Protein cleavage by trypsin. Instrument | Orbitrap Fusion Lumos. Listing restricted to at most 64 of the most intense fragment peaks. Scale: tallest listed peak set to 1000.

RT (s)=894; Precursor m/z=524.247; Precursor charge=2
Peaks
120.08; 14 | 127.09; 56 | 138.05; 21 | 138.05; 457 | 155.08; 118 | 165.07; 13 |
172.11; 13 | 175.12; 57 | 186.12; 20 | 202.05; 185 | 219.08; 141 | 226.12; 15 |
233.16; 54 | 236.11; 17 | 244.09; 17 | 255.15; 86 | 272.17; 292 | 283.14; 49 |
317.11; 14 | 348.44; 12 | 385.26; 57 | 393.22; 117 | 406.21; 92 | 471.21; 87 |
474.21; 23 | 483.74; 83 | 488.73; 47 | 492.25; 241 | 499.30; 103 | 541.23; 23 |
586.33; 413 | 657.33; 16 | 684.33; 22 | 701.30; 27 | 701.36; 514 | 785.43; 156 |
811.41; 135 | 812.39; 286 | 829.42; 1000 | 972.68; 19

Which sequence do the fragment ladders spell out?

Precursor record: m/z 524.247 | charge 2+ | neutral mass 1046.479 Da.

y series from the C-terminal end, starting value H2O + H+ (19.018):
y1 175.12: +156.10 = R
y2 272.17: +97.05 = P
y3 385.26: +113.09 = L/I
y4 499.30: +114.04 = N
y5 586.33: +87.03 = S
y6 701.36: +115.03 = D
y7 829.42: +128.06 = Q
From: last y ion; to: whole peptide (MH+); difference: 218.07 = tentatively A + M(+15.99), or M + S, order unknown

Combined: {218.07}QDSNLPR. These steps give only the mass of each gap. L = Leu or Ile.

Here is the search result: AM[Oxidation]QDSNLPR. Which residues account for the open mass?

AM[Oxidation] weighs 218.073, for the gap of 218.07.
Calculated mass 1046.481 Da; observed 1046.479 Da.

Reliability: very high
Labelled peaks: 829.42 y7 | 701.36 y6 | 586.33 y5 | 272.17 y2 | 812.39 y7-NH3 | 492.25 parent-CH4SO^2 | 219.08 b2 | 811.41 y7-H2O | 155.08 b2-CH4SO | 499.30 y4 | 406.21 y7-H2O^2 | 255.15 y2-NH3 | 385.26 y3 | 175.12 y1 | 283.14 b3-CH4SO | 488.73 y8^2 | 684.33 y6-NH3 | 244.09 int(QD) | 317.11 int(DSN)